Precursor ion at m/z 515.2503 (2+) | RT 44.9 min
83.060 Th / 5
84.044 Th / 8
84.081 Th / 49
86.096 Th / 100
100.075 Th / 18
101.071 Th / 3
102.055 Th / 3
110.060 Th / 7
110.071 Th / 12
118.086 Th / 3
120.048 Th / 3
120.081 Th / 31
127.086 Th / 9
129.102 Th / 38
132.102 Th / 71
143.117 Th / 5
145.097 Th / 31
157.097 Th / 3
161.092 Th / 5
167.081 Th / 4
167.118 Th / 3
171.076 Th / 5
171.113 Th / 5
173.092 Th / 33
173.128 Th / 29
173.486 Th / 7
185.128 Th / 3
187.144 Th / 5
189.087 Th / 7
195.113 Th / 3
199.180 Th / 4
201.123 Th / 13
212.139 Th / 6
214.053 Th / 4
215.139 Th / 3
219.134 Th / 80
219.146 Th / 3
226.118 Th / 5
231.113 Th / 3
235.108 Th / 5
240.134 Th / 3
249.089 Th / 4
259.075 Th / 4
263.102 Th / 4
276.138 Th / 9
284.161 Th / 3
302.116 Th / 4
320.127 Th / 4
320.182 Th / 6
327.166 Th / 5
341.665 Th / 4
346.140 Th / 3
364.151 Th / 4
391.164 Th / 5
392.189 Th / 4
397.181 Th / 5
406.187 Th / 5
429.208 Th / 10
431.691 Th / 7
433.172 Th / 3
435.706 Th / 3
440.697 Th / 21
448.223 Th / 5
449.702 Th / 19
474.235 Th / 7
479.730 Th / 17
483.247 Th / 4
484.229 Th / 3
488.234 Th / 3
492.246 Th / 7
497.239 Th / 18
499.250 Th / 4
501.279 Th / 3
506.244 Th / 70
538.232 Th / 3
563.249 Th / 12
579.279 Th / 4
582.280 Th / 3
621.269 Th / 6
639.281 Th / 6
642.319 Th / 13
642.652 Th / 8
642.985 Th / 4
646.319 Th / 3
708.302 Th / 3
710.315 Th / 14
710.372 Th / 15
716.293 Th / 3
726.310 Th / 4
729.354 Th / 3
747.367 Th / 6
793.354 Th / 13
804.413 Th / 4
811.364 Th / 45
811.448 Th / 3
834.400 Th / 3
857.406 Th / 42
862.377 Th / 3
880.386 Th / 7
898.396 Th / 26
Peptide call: ATM[+15.9949]KDFTSL (very strong)
PTMs: oxidation on M3 | Molecular formula: C44H72N10O16S | Calculated mass: 1028.4848 Da | Precursor error: +1.2 ppm | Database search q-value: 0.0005 | Protein match: Cyclin-F (CCNF, P41002) | Location: 321-329 | Stretches of unproven order: none
Marked peaks: 84.08 -> imm. K-NH3 | 86.10 -> imm. L/I | 120.08 -> imm. F | 132.10 -> y1 | 145.10 -> a2 | 161.09 -> int. TS-CO | 171.08 -> int. TS-H2O | 173.09 -> b2 | 189.09 -> int. TS | 201.12 -> y2-H2O | 219.13 -> y2 | 235.11 -> int. DF-CO | 249.09 -> int. TM[+15.9949] | 263.10 -> int. DF | 276.14 -> int. M[+15.9949]K | 302.12 -> b3-H2O | 320.13 -> b3 | 320.18 -> y3 | 346.14 -> int. DFT-H2O | 364.15 -> int. DFT | 391.16 -> int. M[+15.9949]KD | 397.18 -> b7-H2O(2+) | 406.19 -> b7(2+) | 429.21 -> y7(2+) | 440.70 -> b8-H2O(2+) | 448.22 -> b4 | 449.70 -> b8(2+) | 479.73 -> y8(2+) | 483.25 -> p-CH4SO(2+) | 492.25 -> int. KDFT | 499.25 -> b5-CH4SO | 506.24 -> p-H2O(2+) | 538.23 -> int. M[+15.9949]KDF | 563.25 -> b5 | 582.28 -> y5 | 646.32 -> b6-CH4SO | 710.32 -> b6 | 710.37 -> y6 | 747.37 -> b7-CH4SO | 793.35 -> b7-H2O | 811.36 -> b7 | 834.40 -> b8-CH4SO | 857.41 -> y7 | 880.39 -> b8-H2O | 898.40 -> b8

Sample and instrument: Species of origin: Homo sapiens. Sample details: run type: fraction series; strain: SK-N-MC expressing HLA-A*02:01; material: cells; health: Ewing sarcoma; treatment: interferon gamma; dose: 100 IU/mL; time: 24 h; extract: HLA class I peptides (bb7.2 immunoprecipitation); fraction: 10. These peptides were analyzed without prior protease digestion. Instrument: Orbitrap Fusion (fragmentation by HCD).